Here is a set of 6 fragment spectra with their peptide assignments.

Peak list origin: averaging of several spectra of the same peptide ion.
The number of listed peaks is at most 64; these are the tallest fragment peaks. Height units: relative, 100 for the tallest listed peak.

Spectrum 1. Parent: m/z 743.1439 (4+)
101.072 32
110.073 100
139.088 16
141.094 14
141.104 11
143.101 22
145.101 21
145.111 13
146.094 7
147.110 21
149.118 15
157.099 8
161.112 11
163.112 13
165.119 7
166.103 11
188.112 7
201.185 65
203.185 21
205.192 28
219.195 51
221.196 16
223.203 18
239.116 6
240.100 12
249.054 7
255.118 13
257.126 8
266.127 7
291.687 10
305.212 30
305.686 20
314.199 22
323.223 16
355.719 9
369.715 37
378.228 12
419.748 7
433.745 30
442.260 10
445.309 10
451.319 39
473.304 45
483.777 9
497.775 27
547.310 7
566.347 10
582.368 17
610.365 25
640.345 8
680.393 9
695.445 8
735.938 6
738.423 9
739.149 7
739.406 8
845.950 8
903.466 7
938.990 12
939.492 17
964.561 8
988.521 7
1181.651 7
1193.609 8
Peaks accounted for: 451.319 y(1), 566.347 y(2), 680.393 y(3), 1193.609 y(8), 845.950 y(12)^2+, 903.466 y(13)^2+, 938.990 y(14)^2+, 988.521 y(15)^2+, 473.304 b(2), 610.365 b(3), 305.686 b(3)^2+, 738.423 b(4), 369.715 b(4)^2+, 433.745 b(5)^2+, 497.775 b(6)^2+, 547.310 b(7)^2+, 640.345 b(9)^2+, 445.309 a(2), 582.368 a(3), 101.072 immonium Q, 110.073 immonium H, 305.212 tag ion, 939.492 y(14)^2+ 13C
What it could be:
#1 [+304.2054]-PAHQQQVADILRDPEASENDK[+304.2054]	almost certain
Explained intensity: 47%
Taxon: Escherichia coli

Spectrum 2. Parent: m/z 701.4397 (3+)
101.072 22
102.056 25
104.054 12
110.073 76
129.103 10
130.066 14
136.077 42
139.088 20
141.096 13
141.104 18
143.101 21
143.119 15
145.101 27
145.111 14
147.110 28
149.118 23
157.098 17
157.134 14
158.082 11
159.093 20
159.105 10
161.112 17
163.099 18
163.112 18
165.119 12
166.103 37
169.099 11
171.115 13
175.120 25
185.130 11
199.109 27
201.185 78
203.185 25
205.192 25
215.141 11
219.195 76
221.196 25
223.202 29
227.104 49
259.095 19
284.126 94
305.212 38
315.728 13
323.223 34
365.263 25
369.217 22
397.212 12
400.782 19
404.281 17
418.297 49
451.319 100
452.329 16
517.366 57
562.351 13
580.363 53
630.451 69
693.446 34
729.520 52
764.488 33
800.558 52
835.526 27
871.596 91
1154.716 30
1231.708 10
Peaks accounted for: 451.319 y(1), 580.363 y(2), 693.446 y(3), 764.488 y(4), 835.526 y(5), 418.297 b(1), 517.366 b(2), 630.451 b(3), 729.520 b(4), 800.558 b(5), 871.596 b(6), 1154.716 b(9), 562.351 y(2)-H2O, 284.126 internal-PEG, 397.212 internal-PEGI, 102.056 immonium E, 305.212 tag ion, 452.329 y(1) 13C
What it could be:
#1 [+304.2054]-LVLVAAPEGIAALEK[+304.2054]	almost certain
Explained intensity: 44%
Taxon: Escherichia coli

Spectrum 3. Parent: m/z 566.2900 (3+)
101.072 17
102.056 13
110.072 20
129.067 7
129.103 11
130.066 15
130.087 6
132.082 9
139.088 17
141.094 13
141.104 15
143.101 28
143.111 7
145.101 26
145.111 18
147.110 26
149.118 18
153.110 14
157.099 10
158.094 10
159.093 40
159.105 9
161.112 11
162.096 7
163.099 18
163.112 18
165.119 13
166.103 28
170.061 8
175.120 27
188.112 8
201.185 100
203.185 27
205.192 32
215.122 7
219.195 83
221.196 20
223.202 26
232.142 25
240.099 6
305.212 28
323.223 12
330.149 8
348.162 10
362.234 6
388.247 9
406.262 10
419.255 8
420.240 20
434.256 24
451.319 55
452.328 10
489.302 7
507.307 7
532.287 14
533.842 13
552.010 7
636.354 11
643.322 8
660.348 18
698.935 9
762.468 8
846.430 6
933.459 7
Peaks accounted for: 175.120 y(1), 532.287 y(4), 660.348 y(5), 846.430 y(6), 933.459 y(7), 406.262 b(1), 507.307 b(2), 636.354 b(3), 158.094 y(1)-NH3, 643.322 y(5)-NH3, 489.302 b(2)-H2O, 101.072 immonium Q, 102.056 immonium E, 159.093 immonium W, 305.212 tag ion
What it could be:
#1 [+304.2054]-TTEQSWQQQTR	highly likely
Explained intensity: 20%
Taxon: Escherichia coli

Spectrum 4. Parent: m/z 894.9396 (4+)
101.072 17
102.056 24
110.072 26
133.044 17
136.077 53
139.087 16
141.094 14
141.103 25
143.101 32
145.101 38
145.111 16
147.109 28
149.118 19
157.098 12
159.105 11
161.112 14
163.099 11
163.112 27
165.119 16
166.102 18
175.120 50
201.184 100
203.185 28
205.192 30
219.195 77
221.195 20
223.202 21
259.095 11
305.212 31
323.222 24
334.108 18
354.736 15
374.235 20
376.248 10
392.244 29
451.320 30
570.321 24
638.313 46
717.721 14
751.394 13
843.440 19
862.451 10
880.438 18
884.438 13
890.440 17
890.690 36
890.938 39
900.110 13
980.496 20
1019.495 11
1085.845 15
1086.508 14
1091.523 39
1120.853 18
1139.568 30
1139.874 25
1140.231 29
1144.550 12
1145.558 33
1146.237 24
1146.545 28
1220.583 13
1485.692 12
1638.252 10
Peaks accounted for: 175.120 y(1), 354.736 y(3)^2+, 570.321 y(7)^2+, 717.721 y(15)^3+, 1220.583 y(17)^2+, 980.496 y(21)^3+, 392.244 b(1), 638.313 b(3), 751.394 b(4), 880.438 b(5), 1485.692 b(22)^2+, 862.451 b(5)-H2O, 1146.545 b(16)-NH3^2+, 890.440 parent-H2O^4+, 890.690 parent-NH3^4+, 101.072 immonium Q, 102.056 immonium E, 133.044 immonium C(cam), 305.212 tag ion, 890.938 parent-NH3^4+ 13C
What it could be:
#1 [+304.2054]-SMDLEQEC[+57.0215]EQLREELNETNSETK[+304.2054]R	highly likely
Explained intensity: 31%
Taxon: Escherichia coli

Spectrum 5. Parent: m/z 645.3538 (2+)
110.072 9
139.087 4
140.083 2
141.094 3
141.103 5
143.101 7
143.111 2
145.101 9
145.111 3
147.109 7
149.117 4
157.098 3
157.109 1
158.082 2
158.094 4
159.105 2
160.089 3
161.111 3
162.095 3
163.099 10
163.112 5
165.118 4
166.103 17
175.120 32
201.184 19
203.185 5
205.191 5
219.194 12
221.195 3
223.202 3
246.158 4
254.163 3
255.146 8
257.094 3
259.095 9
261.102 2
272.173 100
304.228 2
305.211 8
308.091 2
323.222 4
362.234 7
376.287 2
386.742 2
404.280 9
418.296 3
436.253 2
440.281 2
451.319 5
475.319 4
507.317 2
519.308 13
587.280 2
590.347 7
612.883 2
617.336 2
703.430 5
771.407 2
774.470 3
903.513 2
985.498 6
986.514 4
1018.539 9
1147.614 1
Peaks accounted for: 175.120 y(1), 272.173 y(2), 587.280 y(5), 771.407 y(7), 404.280 b(1), 519.308 b(2), 590.347 b(3), 703.430 b(4), 774.470 b(5), 903.513 b(6), 1018.539 b(7), 157.109 y(1)-H2O, 158.094 y(1)-NH3, 254.163 y(2)-H2O, 255.146 y(2)-NH3, 376.287 a(1), 305.211 tag ion
What it could be:
#1 [+304.2054]-VDALAEDPR	almost certain
Explained intensity: 48%
Taxon: Escherichia coli

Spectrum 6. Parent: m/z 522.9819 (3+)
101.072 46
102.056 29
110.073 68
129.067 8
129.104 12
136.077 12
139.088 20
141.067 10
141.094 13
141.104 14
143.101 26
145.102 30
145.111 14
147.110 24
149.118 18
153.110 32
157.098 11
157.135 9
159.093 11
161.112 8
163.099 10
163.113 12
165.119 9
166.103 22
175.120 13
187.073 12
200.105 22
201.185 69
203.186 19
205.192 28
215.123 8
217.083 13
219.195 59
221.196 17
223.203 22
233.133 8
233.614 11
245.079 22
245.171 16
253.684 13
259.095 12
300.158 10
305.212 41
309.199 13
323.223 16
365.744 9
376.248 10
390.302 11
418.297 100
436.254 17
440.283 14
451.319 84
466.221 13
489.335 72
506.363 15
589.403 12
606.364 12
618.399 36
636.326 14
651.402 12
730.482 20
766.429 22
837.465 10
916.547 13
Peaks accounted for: 451.319 y(1), 651.402 y(3), 766.429 y(4), 837.465 y(5), 418.297 b(1), 489.335 b(2), 730.482 b(4), 916.547 b(6), 390.302 a(1), 589.403 a(3), 300.158 internal-LAD, 101.072 immonium Q, 102.056 immonium E, 305.212 tag ion
What it could be:
#1 [+304.2054]-LAQLADEAK[+304.2054]	almost certain
Explained intensity: 34%

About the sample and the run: In terms of species, the sample is from Escherichia coli. Fragmentation type: HCD.